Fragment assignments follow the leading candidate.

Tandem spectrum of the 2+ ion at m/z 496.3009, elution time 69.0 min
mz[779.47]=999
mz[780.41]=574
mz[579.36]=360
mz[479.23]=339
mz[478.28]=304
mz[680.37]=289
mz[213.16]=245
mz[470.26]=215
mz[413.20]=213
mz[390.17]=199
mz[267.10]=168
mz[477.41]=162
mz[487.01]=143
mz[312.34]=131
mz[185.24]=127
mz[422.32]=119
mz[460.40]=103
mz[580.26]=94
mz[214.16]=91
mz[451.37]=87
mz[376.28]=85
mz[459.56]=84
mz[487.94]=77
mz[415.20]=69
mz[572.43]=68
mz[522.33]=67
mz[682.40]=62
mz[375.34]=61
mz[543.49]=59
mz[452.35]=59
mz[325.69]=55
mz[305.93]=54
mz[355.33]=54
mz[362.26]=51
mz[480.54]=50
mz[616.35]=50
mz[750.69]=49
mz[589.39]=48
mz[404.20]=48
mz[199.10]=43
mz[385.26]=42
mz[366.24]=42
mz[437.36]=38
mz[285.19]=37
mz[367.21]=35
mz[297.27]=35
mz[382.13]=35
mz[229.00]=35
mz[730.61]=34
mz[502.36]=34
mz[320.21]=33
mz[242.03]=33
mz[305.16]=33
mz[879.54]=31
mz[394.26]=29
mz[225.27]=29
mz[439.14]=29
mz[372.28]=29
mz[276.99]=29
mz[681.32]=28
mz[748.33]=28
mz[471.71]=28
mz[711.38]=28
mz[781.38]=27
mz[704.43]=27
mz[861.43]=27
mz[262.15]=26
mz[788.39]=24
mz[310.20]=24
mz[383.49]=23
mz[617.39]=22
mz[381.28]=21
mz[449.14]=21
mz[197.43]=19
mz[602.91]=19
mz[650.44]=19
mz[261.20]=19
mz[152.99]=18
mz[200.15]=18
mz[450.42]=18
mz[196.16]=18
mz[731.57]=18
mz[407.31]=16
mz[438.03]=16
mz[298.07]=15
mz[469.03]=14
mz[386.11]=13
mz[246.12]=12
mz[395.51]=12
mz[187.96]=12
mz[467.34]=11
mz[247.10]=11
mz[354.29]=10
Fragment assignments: 262.15 = y_2 +SR, 375.34 = y_3 +I, 522.33 = y_4 +F, 579.36 = y_5 +G, 680.37 = y_6 +T, 779.47 = y_7 +V, 390.17 = y_7++, 213.16 = b_2 +LV, 312.34 = b_3 +V, 413.20 = b_4 +T, 470.26 = b_5 +G, 617.39 = b_6 +F, 185.24 = a_2, 385.26 = a_4, 589.39 = a_6, 580.26 = y_5 M+1, 681.32 = y_6 M+1, 780.41 = y_7 M+1
Plausible peptides:
#1 LVVTGFISR (moderate, 65%)
#2 IVVTGFISR (very weak, 35%)
Mass alone cannot separate the I and L versions.
Precursor neutral mass: 990.587 Da

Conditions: Proteolytic enzyme: trypsin. Fragmentation was carried out by CID. Expect fragment mass errors of up to 0.5 m/z.